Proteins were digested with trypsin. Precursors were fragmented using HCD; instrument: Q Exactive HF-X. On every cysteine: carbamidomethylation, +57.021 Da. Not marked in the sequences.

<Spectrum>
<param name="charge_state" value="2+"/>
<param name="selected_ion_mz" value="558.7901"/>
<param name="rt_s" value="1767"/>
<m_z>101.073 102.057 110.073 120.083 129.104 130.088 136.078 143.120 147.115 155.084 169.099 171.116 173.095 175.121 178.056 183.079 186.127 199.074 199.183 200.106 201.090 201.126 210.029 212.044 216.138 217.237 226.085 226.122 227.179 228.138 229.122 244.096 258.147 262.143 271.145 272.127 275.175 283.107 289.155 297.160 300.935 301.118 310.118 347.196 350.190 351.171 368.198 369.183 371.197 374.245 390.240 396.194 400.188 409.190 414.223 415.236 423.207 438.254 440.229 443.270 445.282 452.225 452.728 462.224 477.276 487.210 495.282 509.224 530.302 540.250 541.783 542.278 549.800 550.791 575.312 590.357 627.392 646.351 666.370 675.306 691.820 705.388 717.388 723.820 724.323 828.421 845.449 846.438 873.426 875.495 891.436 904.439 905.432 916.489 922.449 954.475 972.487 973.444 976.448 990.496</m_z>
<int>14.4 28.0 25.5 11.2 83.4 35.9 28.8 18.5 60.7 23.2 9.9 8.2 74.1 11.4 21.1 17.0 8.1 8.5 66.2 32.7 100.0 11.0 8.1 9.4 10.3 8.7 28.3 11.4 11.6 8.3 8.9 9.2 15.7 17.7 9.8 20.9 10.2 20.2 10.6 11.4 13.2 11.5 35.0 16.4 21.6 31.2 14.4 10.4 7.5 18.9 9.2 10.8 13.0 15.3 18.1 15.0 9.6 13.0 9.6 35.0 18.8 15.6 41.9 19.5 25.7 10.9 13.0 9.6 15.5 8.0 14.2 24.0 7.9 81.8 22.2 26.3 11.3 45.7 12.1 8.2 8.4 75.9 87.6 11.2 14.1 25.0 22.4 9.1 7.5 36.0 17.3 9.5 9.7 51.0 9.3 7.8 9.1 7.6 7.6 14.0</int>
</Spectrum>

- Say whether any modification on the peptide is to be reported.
  No, none.

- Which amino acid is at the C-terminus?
  It is lysine (K).

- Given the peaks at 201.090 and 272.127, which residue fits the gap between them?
  The distance between the peaks is 71.037, which fits the residue mass of alanine (A), 71.037.

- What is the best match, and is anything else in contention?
  AEAQAALDAEK [0.99]

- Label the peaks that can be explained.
  147.115 y1 | 347.196 y3 | 462.224 y4 | 575.312 y5 | 646.351 y6 | 717.388 y7 | 845.449 y8 | 916.489 y9 | 201.090 b2 | 272.127 b3 | 400.188 b4 | 129.104 y1-18 | 130.088 y1-17 | 258.147 y2-18 | 350.190 y7-18^2+ | 828.421 y8-17 | 414.223 y8-18^2+ | 183.079 b2-18 | 173.095 a2 | 271.145 internal-AQA | 371.197 internal-AALD | 101.073 immonium Q | 102.057 immonium E

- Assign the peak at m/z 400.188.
  m/z 400.188 is due to b4, that is, the first 4 residues (AEAQ), charge 1+.